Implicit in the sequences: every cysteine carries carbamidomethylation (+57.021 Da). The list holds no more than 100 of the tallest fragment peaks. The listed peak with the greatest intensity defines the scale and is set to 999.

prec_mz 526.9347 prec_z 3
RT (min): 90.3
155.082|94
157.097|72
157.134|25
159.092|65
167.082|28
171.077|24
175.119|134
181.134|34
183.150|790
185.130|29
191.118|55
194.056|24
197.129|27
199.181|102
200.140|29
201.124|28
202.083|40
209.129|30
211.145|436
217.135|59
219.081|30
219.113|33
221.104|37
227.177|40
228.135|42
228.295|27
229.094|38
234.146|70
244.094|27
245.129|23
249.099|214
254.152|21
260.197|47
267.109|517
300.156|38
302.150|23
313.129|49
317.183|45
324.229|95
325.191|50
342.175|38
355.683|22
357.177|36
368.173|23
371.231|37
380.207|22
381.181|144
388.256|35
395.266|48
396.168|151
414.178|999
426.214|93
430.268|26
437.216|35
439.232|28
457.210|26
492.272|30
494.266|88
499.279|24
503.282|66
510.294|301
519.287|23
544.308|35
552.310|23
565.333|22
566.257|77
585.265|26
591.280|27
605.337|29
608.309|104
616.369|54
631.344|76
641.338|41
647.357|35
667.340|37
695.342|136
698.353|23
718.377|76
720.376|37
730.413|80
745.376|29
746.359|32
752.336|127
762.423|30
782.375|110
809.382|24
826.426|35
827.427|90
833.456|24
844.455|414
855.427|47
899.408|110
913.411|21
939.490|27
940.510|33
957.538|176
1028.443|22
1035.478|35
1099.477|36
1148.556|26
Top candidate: GVPLIADMSSNIM(ox)SK
Confidence: 90%
Next best: none in contention
Modified residues: oxidation on M13 | Molecular formula: C66H115N17O23S2 | Monoisotopic mass: 1577.7793 Da | Explained intensity: 14% | Bond coverage: 11 of 14 | Protein match: Phosphoserine aminotransferase (692964, Q2F5M8) | Residues: 165-179 | Observed mass: 1577.782 Da | Order not shown by the fragments: G1-V2, S14-K15
Peak assignments: b2 at 157.097, y2 at 234.146, b3 at 254.152, y3-CH4SO at 317.183, y3 at 381.181, y4-CH4SO at 430.268, y8²⁺ at 457.210, y4 at 494.266, y5-CH4SO at 544.308, y5-NH3 at 591.280, y5 at 608.309, y6-CH4SO at 631.344, y6 at 695.342, y7-CH4SO at 718.377, y7 at 782.375, y8 at 913.411, y9 at 1028.443, y10-CH4SO at 1035.478, y10 at 1099.477

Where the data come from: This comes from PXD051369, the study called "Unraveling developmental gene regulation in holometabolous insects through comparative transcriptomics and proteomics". In terms of species, the sample is from Bombyx mori. The sample: material: whole animal; time: pupa, day 3 post-pupation; stage: pupa. Digested with trypsin. Instrument: Orbitrap Exploris 480 (fragmentation by HCD).